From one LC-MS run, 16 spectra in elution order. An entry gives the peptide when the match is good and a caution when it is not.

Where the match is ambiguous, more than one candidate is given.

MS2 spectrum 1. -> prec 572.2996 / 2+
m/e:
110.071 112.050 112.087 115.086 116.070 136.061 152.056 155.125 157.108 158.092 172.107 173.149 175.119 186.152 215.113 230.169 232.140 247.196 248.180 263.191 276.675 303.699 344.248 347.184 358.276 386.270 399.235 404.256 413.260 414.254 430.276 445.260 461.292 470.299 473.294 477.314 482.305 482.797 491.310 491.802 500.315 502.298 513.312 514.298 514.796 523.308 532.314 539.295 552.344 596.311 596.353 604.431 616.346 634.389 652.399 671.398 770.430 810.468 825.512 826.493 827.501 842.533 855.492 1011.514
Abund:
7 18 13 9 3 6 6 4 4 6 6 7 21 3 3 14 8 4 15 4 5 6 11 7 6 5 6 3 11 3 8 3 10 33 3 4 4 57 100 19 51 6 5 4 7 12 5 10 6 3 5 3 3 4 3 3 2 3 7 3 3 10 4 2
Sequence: (+229.16)-RM(+15.99)T(+79.97)VVGR [90%]
What each peak is:
mz,ion
112.087,Imm-R-NH3
157.108,y1-H2O
158.092,y1-NH3
175.119,y1
215.113,y2-NH3
230.169,tag ion
232.140,y2
358.276,a1
386.270,b1
430.276,y4
513.312,y5-H3PO4
523.308,p-H3PO4^2
616.346,b3-H3PO4

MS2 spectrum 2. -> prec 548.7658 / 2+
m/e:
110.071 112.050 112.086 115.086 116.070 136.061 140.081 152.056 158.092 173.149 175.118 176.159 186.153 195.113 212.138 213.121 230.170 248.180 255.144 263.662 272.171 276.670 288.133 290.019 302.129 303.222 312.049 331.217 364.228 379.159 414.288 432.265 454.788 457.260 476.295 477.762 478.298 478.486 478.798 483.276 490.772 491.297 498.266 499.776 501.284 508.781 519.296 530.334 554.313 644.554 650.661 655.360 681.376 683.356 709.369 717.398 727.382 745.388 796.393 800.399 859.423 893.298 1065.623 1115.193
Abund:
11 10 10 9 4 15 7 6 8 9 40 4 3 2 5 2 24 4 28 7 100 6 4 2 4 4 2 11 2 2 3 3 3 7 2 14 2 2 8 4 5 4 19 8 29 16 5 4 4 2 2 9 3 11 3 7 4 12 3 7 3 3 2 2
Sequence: (+229.16)-TTS(+79.97)PEPR [98%]
What each peak is:
mz,ion
112.086,Imm-R-NH3
158.092,y1-NH3
175.118,y1
230.170,tag ion
255.144,y2-NH3
272.171,y2
303.222,a1
331.217,b1
432.265,b2
498.266,y4
499.776,p-H3PO4^2
501.284,b3-H3PO4
727.382,b5-H3PO4

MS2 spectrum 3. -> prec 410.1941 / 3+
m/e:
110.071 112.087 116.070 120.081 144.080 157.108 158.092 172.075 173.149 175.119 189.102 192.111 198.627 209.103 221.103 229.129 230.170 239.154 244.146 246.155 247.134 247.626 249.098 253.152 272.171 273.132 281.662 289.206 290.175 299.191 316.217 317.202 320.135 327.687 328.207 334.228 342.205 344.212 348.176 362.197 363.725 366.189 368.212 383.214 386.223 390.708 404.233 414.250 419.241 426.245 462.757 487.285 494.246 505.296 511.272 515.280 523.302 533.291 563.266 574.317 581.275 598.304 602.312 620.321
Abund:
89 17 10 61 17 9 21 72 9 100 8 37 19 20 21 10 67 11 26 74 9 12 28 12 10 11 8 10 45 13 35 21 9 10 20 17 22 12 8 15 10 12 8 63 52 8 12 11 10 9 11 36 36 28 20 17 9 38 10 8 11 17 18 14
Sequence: (+229.16)-SS(+79.97)FSQHAR [85%]; or (+229.16)-S(+79.97)SFSQHAR [10%]
What each peak is, taking the likeliest candidate:
mz,ion
110.071,Imm-H
112.087,Imm-R-NH3
120.081,Imm-F
157.108,y1-H2O
158.092,y1-NH3
175.119,y1
192.111,y3^2
209.103,int. HA
229.129,y2-NH3
230.170,tag ion
246.155,y2
247.626,y4-NH3^2
289.206,a1
317.202,b1
366.189,y3-NH3
383.214,y3
386.223,b2-H3PO4
494.246,y4-NH3
511.272,y4
533.291,b3-H3PO4
581.275,y5-NH3
598.304,y5
620.321,b4-H3PO4

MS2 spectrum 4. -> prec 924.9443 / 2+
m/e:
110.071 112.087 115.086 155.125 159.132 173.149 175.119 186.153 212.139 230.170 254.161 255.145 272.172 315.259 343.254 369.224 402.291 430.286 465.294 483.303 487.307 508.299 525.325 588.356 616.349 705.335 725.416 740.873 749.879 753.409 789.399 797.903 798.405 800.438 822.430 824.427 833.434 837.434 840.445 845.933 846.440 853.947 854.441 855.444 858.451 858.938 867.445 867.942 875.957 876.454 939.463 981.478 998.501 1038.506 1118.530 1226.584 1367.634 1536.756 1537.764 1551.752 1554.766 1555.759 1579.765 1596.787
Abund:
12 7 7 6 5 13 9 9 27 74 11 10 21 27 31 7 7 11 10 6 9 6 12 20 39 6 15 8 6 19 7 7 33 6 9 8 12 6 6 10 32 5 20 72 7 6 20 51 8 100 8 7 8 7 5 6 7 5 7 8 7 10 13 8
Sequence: (+229.16)-LSGEHSESST(+79.97)PRPR [80%]; or (+229.16)-LSGEHSES(+79.97)STPRPR [10%]; or (+229.16)-LSGEHSESS(+79.97)TPRPR [5%]
What each peak is, taking the likeliest candidate:
mz,ion
110.071,Imm-H
112.087,Imm-R-NH3
175.119,y1
230.170,tag ion
254.161,y2-H2O
255.145,y2-NH3
272.172,y2
315.259,a1
343.254,b1
402.291,a2
430.286,b2
487.307,b3
508.299,y4-NH3
525.325,y4
588.356,a4
616.349,b4
725.416,a5
753.409,b5
822.430,b6-H2O
840.445,b6
875.957,p-H3PO4^2
998.501,y9-H3PO4
1038.506,b8-H2O
1226.584,b10-H3PO4

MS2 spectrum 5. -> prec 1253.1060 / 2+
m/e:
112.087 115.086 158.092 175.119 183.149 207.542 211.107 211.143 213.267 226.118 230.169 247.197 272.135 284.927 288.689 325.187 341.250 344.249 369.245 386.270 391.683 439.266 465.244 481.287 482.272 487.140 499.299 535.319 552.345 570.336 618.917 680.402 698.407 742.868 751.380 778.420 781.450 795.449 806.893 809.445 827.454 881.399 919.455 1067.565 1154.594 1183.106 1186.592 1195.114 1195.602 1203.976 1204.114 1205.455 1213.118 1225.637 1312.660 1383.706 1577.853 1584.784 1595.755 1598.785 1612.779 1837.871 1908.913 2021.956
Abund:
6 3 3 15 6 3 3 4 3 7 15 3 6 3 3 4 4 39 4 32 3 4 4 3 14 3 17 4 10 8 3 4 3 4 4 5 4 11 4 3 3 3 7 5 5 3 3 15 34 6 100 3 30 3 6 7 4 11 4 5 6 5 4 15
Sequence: (+229.16)-RPS(+79.97)QEQSASASSGQPQAPLNR [98%]
What each peak is:
mz,ion
112.087,Imm-R-NH3
158.092,y1-NH3
175.119,y1
183.149,int. PL-CO
211.143,int. PL
226.118,int. QP
230.169,tag ion
272.135,y2-NH3
325.187,int. PLN
386.270,b1
481.287,y4-H2O
482.272,y4-NH3
499.299,y4
552.345,b3-H3PO4
570.336,y5
680.402,b4-H3PO4
698.407,y6
742.868,b13-H3PO4^2
778.420,y7-NH3
795.449,y7
806.893,b14-H3PO4^2
809.445,b5-H3PO4
919.455,b16-H3PO4^2
1067.565,y10
1154.594,y11
1204.114,p-H3PO4^2
1225.637,y12
1312.660,y13
1383.706,y14
1598.785,y16
1612.779,b14-H3PO4
1837.871,b16-H3PO4
1908.913,b17-H3PO4
2021.956,y20-H3PO4

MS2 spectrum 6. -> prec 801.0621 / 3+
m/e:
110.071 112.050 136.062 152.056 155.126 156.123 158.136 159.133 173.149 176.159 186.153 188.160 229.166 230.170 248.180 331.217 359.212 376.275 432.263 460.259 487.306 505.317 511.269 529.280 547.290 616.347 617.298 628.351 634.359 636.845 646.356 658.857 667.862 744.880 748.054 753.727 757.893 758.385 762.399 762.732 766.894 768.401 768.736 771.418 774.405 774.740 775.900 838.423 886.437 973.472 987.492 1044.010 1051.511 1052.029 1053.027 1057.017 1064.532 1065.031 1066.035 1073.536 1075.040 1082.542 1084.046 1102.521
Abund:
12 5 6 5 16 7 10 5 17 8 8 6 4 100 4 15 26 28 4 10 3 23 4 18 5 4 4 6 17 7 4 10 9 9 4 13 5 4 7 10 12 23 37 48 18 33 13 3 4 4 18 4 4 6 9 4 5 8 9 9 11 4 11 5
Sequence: (+229.16)-ETSVS(+79.97)K(+229.16)EDTDHEEK(+229.16) [95%]
What each peak is:
mz,ion
110.071,Imm-H
230.170,tag ion
331.217,a1
359.212,b1
376.275,y1
432.263,a2
460.259,b2
487.306,y2-H2O
505.317,y2
529.280,b3-H2O
547.290,b3
616.347,y3-H2O
628.351,b4-H2O
634.359,y3
646.356,b4
658.857,b8-H3PO4^2
766.894,b10-H3PO4^2
768.401,p-H3PO4^3
768.736,p-H3PO4^3 isotope
771.418,y4
886.437,y5
987.492,y6
1102.521,y7

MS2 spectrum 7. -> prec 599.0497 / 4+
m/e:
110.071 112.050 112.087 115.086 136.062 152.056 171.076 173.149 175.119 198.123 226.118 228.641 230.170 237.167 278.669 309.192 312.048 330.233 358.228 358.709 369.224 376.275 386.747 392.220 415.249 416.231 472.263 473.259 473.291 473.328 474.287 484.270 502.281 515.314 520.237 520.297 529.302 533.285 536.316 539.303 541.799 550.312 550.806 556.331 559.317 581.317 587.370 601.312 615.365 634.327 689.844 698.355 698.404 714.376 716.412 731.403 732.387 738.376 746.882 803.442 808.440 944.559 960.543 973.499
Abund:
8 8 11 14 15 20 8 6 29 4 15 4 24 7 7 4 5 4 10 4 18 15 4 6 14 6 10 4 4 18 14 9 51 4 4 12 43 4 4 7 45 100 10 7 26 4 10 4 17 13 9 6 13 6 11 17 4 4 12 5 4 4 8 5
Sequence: (+229.16)-QGSITSPQANEQSVT(+79.97)PQRR [65%]; or (+229.16)-QGSITSPQANEQS(+79.97)VTPQRR [30%]
What each peak is, taking the likeliest candidate:
mz,ion
112.087,Imm-R-NH3
175.119,y1
230.170,tag ion
278.669,y4^2
330.233,a1
358.228,b1
415.249,b2
474.287,a3
484.270,b3-H2O
502.281,b3
539.303,y4-NH3
556.331,y4
587.370,a4
615.365,b4
634.327,y11-H3PO4^2
698.355,y12-H3PO4^2
698.404,b5-H2O
716.412,b5
746.882,y13-H3PO4^2
803.442,b6

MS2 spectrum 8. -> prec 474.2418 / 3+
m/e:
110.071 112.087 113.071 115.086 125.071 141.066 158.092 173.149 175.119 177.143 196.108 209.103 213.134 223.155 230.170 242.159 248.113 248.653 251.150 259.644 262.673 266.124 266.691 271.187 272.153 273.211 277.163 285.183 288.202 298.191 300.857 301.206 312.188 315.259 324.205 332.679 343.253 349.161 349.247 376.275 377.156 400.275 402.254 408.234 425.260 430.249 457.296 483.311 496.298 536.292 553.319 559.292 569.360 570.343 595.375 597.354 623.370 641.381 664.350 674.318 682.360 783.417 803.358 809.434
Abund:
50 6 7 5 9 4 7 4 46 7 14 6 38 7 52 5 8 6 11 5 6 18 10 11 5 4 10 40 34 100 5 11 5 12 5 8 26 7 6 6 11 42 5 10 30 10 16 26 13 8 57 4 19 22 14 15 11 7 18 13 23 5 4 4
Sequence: (+229.16)-LGT(+79.97)SAEGAHLR [80%]; or (+229.16)-LGTS(+79.97)AEGAHLR [15%]
What each peak is, taking the likeliest candidate:
mz,ion
110.071,Imm-H
112.087,Imm-R-NH3
158.092,y1-NH3
175.119,y1
209.103,int. AH
213.134,y3^2
223.155,int. HL-CO
230.170,tag ion
248.653,y4^2
251.150,int. HL
266.124,int. GAH
277.163,y5^2
288.202,y2
315.259,a1
332.679,y6-H2O^2
343.253,b1
400.275,b2
408.234,y3-NH3
425.260,y3
483.311,b3-H3PO4
496.298,y4
536.292,y5-NH3
553.319,y5
570.343,b4-H3PO4
641.381,b5-H3PO4
664.350,y6-H2O
682.360,y6

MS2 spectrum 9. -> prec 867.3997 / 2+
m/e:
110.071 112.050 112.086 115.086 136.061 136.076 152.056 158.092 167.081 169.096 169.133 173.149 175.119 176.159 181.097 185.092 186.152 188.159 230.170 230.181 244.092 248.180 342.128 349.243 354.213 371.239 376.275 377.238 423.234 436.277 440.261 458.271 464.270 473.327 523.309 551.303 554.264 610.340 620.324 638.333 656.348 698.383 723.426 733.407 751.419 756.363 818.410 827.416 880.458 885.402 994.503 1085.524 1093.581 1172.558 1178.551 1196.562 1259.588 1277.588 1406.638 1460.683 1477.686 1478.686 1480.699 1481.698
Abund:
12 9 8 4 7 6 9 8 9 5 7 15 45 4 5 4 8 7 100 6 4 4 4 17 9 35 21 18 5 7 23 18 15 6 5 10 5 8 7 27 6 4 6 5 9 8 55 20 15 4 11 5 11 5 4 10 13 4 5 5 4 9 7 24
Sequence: (+229.16)-FSSSIENSDS(+79.97)PVR [90%]; or (+229.16)-FSSSIENS(+79.97)DSPVR [10%]
What each peak is, taking the likeliest candidate:
mz,ion
112.086,Imm-R-NH3
158.092,y1-NH3
175.119,y1
230.170,tag ion
244.092,int. EN
349.243,a1
354.213,y3-NH3
371.239,y3
377.238,b1
436.277,a2
440.261,y4-H3PO4
464.270,b2
523.309,a3
551.303,b3
610.340,a4
620.324,b4-H2O
638.333,b4
723.426,a5
733.407,b5-H2O
751.419,b5
756.363,y7-H3PO4
818.410,p-H3PO4^2
880.458,b6
885.402,y8-H3PO4
994.503,b7
1085.524,y10-H3PO4
1172.558,y11-H3PO4
1178.551,b9-H2O
1196.562,b9
1259.588,y12-H3PO4

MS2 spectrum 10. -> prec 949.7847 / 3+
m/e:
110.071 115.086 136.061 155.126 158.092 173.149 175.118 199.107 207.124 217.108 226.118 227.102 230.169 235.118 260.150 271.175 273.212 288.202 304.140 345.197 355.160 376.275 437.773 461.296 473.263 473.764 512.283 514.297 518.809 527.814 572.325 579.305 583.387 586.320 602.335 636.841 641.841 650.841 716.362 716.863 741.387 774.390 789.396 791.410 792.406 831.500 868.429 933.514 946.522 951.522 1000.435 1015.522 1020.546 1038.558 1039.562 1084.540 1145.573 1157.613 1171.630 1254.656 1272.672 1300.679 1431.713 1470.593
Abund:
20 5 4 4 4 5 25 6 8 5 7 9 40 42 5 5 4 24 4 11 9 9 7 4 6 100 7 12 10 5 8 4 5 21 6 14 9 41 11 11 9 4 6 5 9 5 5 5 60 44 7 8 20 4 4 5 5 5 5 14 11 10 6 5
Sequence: (+229.16)-DK(+229.16)EDPQEMPHS(+79.97)PLGSM(+15.99)PEIR [98%]
What each peak is:
mz,ion
110.071,Imm-H
158.092,y1-NH3
175.118,y1
199.107,int. PE-CO
207.124,int. PH-CO
226.118,int. PQ
227.102,int. PE
230.169,tag ion
235.118,int. PH
271.175,y2-NH3
288.202,y2
345.197,b1
355.160,int. PQE
473.764,b4^2
514.297,y4
586.320,b6^2
602.335,int. K(+229.16)ED
641.841,b7-H2O^2
650.841,b7^2
716.362,b8^2
716.863,b8^2 isotope
741.387,y7-CH4SO
831.500,b3
946.522,b4
951.522,y9-CH4SO
1015.522,y9
1084.540,y10-H3PO4
1171.630,b6
1272.672,a7
1300.679,b7
1431.713,b8

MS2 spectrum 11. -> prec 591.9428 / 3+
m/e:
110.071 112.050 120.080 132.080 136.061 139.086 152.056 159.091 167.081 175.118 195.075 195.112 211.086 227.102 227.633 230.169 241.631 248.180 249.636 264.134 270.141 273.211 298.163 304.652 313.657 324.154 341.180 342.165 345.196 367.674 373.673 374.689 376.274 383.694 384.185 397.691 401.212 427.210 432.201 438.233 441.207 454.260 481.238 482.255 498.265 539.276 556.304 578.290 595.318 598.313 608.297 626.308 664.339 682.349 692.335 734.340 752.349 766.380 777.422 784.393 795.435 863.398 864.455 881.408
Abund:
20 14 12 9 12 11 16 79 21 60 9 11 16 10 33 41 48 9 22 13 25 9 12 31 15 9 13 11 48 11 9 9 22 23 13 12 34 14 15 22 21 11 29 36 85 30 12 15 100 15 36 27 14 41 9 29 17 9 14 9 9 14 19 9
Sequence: (+229.16)-DHGSWS(+79.97)LSPPPER [95%]
What each peak is:
mz,ion
110.071,Imm-H
159.091,Imm-W
175.118,y1
195.112,int. PP
227.102,int. PE
230.169,tag ion
241.631,b2^2
249.636,y4^2
270.141,b3^2
298.163,y5^2
304.652,b4-H2O^2
313.657,b4^2
324.154,int. PPE
345.196,b1
384.185,y3-NH3
397.691,b5-H2O^2
401.212,y3
441.207,b6-H3PO4^2
454.260,a2
481.238,y4-NH3
482.255,b2
498.265,y4
539.276,b3
578.290,y5-NH3
595.318,y5
598.313,a4
608.297,b4-H2O
626.308,b4
664.339,y6-H2O
682.349,y6
777.422,y7-H2O
795.435,y7
864.455,y8-H3PO4
881.408,b6-H3PO4

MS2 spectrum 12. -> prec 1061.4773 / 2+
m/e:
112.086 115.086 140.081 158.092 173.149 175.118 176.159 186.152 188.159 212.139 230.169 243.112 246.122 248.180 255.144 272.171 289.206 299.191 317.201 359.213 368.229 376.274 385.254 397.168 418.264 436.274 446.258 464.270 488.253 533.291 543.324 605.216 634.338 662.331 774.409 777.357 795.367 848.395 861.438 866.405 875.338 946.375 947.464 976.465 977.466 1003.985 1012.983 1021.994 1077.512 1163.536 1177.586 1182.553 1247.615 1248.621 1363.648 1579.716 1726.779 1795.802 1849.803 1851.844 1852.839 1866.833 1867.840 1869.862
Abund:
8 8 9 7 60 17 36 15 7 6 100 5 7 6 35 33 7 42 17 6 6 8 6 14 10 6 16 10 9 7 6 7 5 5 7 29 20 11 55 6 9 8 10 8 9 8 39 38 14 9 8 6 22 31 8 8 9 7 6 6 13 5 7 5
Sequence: (+229.16)-SFS(+79.97)EDAVTDSSGSGTLPR [50%]; or (+229.16)-S(+79.97)FSEDAVTDSSGSGTLPR [50%]
What each peak is, taking the likeliest candidate:
mz,ion
112.086,Imm-R-NH3
158.092,y1-NH3
175.118,y1
230.169,tag ion
255.144,y2-NH3
272.171,y2
289.206,a1
317.201,b1
368.229,y3-NH3
385.254,y3
436.274,a2
446.258,b2-H2O
464.270,b2
533.291,b3-H3PO4
543.324,y5
662.331,b4-H3PO4
774.409,y8
777.357,b5-H3PO4
848.395,b6-H3PO4
861.438,y9
875.338,b5
946.375,b6
947.464,b7-H3PO4
976.465,y10
977.466,y10 isotope
1077.512,y11
1163.536,b9-H3PO4
1247.615,y13
1248.621,y13 isotope

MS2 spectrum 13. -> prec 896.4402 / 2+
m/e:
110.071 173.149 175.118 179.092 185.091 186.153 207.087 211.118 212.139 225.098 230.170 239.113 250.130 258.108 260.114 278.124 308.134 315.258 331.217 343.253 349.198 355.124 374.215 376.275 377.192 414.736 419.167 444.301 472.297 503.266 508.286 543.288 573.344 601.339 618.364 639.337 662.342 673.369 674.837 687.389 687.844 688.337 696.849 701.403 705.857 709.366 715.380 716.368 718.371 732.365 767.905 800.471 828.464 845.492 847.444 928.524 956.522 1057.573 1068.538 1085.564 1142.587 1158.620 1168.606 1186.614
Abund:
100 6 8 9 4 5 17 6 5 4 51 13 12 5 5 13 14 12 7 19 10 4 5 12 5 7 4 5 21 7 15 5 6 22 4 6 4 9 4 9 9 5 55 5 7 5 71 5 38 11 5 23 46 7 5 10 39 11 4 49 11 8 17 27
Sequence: (+229.16)-LEENLQETHS(+79.97)AVL [99%]
What each peak is:
mz,ion
110.071,Imm-H
211.118,int. TH-CO
230.170,tag ion
239.113,int. TH
258.108,int. QE
315.258,a1
343.253,b1
444.301,a2
472.297,b2
508.286,y5-H3PO4
573.344,a3
601.339,b3
662.342,b9^2
687.389,a4
696.849,b10-H3PO4^2
715.380,b4
732.365,b11-H3PO4^2
800.471,a5
828.464,b5
847.444,p-H3PO4^2
928.524,a6
956.522,b6
1057.573,a7
1068.538,b7-NH3
1085.564,b7
1158.620,a8
1168.606,b8-H2O
1186.614,b8

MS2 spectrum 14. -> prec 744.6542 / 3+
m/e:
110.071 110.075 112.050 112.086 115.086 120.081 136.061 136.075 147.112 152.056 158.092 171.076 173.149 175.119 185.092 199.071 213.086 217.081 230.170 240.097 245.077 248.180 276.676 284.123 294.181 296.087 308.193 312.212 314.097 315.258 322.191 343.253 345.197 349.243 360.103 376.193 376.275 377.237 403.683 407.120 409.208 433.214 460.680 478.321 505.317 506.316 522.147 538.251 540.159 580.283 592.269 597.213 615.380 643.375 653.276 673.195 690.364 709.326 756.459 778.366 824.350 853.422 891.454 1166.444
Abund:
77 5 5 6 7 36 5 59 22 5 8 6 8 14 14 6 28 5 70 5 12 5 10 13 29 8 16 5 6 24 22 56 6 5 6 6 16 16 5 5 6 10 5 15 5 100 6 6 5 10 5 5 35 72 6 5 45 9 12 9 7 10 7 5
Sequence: (+229.16)-FPTDY(+79.97)ASTSEDEFGSNR [30%]; or (+229.16)-FPTDYAS(+79.97)TSEDEFGSNR [30%]; or (+229.16)-FPTDYAST(+79.97)SEDEFGSNR [15%]; or (+229.16)-FPTDYASTS(+79.97)EDEFGSNR [15%]
What each peak is, taking the likeliest candidate:
mz,ion
112.086,Imm-R-NH3
120.081,Imm-F
136.075,Imm-Y
158.092,y1-NH3
175.119,y1
230.170,tag ion
349.243,a1
376.193,y3
377.237,b1
433.214,y4
580.283,y5
690.364,b4
709.326,y6
824.350,y7

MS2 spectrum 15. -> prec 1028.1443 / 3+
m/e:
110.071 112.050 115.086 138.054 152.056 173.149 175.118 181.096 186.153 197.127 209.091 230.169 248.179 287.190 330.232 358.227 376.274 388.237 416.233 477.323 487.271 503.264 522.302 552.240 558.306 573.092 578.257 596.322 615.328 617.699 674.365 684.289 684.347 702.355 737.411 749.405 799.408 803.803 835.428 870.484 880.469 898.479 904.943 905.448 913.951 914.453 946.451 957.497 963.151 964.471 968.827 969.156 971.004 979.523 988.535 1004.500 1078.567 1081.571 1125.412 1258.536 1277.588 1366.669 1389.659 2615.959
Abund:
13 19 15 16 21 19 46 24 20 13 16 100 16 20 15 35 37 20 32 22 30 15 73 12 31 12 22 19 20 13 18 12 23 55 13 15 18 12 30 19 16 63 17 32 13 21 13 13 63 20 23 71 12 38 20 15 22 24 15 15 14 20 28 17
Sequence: (+229.16)-GEAAGSPVPT(+79.97)PPRS(+79.97)PAQEEPTDFLSR [98%]
What each peak is:
mz,ion
175.118,y1
230.169,tag ion
287.190,b1
388.237,a2
416.233,b2
487.271,b3
522.302,y4
558.306,b4
615.328,b5
674.365,a6
684.347,b6-H2O
702.355,b6
799.408,b7
835.428,y7
870.484,a8
880.469,b8-H2O
898.479,b8
904.943,y16-H3PO4^2
905.448,y16-H3PO4^2 isotope
946.451,y8-H2O
964.471,y8
1078.567,b10-H3PO4
1389.659,y12

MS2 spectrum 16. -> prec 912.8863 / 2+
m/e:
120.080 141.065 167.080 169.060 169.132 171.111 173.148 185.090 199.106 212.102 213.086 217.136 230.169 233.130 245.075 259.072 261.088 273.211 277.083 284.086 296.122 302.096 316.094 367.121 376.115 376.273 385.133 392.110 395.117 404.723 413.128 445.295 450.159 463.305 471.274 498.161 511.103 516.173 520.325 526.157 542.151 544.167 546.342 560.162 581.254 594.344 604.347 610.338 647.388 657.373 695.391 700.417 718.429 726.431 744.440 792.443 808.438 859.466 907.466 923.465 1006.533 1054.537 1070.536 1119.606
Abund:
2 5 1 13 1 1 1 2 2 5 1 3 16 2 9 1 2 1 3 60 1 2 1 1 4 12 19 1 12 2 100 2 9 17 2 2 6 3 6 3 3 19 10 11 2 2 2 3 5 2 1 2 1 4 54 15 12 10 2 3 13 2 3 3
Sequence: (+42.01)-S(+79.97)GDEM(+15.99)IFDPTMSK(+229.16) [70%]; or (+42.01)-S(+79.97)GDEMIFDPTM(+15.99)SK(+229.16) [30%]
What each peak is, taking the likeliest candidate:
mz,ion
120.080,Imm-F
169.060,b2-H3PO4
171.111,int. PT-CO
185.090,int. DP-CO
199.106,int. PT
213.086,int. DP
230.169,tag ion
245.075,int. DE
259.072,int. EM(+15.99)-H2O
277.083,int. EM(+15.99)
284.086,b3-H3PO4
302.096,int. GDE
376.273,y1
392.110,int. DEM(+15.99)
413.128,b4-H3PO4
445.295,y2-H2O
463.305,y2
511.103,b4
560.162,b5-H3PO4
594.344,y3
695.391,y4
792.443,y5
907.466,y6
1054.537,y7

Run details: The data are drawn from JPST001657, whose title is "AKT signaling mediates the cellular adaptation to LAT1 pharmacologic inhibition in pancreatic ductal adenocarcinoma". Sample organism: Homo sapiens. Enzymatic digestion was performed using trypsin. These spectra were measured on Q Exactive.